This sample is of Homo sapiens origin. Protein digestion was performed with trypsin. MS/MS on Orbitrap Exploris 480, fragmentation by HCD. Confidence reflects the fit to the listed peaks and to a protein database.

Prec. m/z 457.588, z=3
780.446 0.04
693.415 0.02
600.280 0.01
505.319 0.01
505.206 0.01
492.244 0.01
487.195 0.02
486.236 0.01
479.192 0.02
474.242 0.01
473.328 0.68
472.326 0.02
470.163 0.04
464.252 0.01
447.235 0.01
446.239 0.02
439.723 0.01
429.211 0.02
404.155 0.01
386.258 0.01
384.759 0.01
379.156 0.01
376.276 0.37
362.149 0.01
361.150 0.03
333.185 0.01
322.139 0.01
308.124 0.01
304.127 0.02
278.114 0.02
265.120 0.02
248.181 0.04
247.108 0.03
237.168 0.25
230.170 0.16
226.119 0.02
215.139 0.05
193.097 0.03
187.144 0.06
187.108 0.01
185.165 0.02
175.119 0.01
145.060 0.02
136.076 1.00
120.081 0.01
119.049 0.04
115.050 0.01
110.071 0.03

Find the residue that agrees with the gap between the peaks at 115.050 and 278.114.
The gap is 163.064, which matches tyrosine (Y), residue mass 163.063.

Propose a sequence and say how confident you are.
1) GGYTLVSGYPK(tmt), firm, 99%

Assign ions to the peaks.
115.050: b(2)
136.076: immonium Y
145.060: int(SG)
187.108: int(VS)
187.144: int(TL-28)
215.139: int(TL)
230.170: cleaved tag
237.168: y(2)^2+
247.108: int(YT-18)
265.120: int(YT)
278.114: b(3)
304.127: int(GYT-18)
308.124: int(SGY)
322.139: int(GYT)
361.150: b(4)-18
376.276: y(1)
379.156: b(4)
464.252: a(5)
473.328: y(2)
492.244: b(5)
693.415: y(4)
780.446: y(5)

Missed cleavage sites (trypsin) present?
Count: 0.

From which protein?
Hemopexin (HPX, P02790), residues 333 to 343.